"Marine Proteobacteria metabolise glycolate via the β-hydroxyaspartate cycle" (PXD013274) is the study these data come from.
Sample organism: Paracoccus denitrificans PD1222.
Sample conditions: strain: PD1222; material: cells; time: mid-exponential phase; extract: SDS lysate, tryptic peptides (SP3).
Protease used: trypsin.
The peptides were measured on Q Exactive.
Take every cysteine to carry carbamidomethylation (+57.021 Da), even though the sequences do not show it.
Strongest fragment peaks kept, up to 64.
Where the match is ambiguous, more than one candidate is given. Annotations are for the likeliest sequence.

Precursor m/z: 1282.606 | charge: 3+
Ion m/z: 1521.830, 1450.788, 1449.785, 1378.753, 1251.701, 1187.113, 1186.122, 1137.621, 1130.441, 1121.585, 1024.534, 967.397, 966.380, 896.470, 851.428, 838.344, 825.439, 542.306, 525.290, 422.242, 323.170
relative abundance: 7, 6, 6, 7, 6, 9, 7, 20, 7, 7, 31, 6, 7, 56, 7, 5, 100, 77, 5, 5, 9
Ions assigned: 542.306 [y5], 825.439 [y7], 896.470 [y8], 1024.534 [y9], 1137.621 [y10], 1378.753 [y12], 1449.785 [y13], 1186.122 [y22++], 966.380 [b8], 323.170 [internal PPQ], 1450.788 [y13 iso1]
Best hit: MTEQFAEEYGCEPPQVTAQEAAQLLQAPWPGNVR 90%
Modifications: only the fixed ones; Formula: C168H253N45O55S2; Intensity explained: 84%; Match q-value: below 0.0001; From protein: Two component, sigma54 specific, transcriptional regulator, Fis family (Pden_2964, A1B6A4); Observed mass: 3844.796 Da; Order not shown by the fragments: M1-E8, Y9-E12, P13-A21, Q23-L24, P28-W29, P30-R34